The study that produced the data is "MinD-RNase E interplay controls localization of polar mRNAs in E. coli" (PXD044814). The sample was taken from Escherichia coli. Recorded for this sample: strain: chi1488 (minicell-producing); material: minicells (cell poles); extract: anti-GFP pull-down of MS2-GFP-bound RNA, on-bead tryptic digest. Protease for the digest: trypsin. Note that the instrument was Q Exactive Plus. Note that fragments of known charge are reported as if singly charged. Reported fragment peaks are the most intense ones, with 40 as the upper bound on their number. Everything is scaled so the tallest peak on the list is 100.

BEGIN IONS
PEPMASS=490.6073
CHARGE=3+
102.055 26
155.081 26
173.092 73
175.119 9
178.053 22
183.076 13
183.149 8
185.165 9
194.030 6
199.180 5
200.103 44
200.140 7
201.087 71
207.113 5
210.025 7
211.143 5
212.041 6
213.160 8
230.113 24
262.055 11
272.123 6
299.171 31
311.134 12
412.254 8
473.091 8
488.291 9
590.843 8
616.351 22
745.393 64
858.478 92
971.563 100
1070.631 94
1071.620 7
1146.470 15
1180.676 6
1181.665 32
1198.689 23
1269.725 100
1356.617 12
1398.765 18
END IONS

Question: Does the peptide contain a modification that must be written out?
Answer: No modifications to list.

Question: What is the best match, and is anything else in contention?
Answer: AEAQVIIEQANKR
Certainty: very high
Other contenders: none

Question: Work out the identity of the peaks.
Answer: y1 = 175.119; y4 = 488.291; y5 = 616.351; y6 = 745.393; y7 = 858.478; y8 = 971.563; y9 = 1070.631; y10 = 1198.689; y11 = 1269.725; y12 = 1398.765; b2 = 201.087; b3 = 272.123; y10-H2O = 1180.676; y10-NH3 = 1181.665; y10-H2O^2 = 590.843; b2-H2O = 183.076; a2 = 173.092; int VI-CO = 185.165; int AQ = 200.103; int VI = 213.160; int AQV = 299.171; int AQVI = 412.254; immonium E = 102.055